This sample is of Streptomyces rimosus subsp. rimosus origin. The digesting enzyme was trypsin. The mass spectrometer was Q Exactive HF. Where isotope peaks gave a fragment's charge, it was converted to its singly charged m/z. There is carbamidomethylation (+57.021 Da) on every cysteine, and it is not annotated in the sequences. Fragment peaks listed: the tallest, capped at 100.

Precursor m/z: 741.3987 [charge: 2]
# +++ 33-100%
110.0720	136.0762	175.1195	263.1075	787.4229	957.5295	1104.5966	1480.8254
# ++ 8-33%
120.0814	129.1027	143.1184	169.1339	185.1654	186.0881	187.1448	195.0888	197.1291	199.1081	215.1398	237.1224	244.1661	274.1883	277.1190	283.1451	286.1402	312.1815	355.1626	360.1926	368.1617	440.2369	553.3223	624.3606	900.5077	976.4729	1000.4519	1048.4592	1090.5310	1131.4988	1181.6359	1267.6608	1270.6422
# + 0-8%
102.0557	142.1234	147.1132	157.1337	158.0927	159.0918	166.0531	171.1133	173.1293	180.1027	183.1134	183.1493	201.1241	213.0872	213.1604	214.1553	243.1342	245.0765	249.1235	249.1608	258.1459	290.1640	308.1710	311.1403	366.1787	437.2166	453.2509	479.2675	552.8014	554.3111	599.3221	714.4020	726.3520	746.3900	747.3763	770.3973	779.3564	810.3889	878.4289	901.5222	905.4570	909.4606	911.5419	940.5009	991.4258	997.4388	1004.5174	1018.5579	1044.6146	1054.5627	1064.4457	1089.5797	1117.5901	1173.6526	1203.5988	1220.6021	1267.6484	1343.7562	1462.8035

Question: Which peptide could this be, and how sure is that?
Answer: LTYFGLYALQHR (99%)

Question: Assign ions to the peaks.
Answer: y1 at 175.1195; y2 at 312.1815; y3 at 440.2369; y4 at 553.3223; y5 at 624.3606; y6 at 787.4229; y7 at 900.5077; y8 at 957.5295; y8(2+) at 479.2675; y9 at 1104.5966; y9(2+) at 552.8014; y10 at 1267.6608; b2 at 215.1398; y1-NH3 at 158.0927; y6-NH3 at 770.3973; y8-NH3 at 940.5009; b2-H2O at 197.1291; b3-H2O at 360.1926; a2 at 187.1448; int. GL-CO at 143.1184; int. GL at 171.1133; int. YF-CO at 283.1451; int. YF at 311.1403; int. YFG at 368.1617; immonium H at 110.0720; immonium F at 120.0814; immonium Y at 136.0762

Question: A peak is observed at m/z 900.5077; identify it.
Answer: The peak at m/z 900.5077 comes from y7, that is, the last 7 residues (LYALQHR), charge 1+.

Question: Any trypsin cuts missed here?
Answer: No.

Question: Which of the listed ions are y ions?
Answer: y1, y2, y3, y4, y5, y6, y7, y8, y9 and y10.

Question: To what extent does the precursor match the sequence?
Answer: By calculation the m/z is 741.3986, which means an error of +0.1 ppm.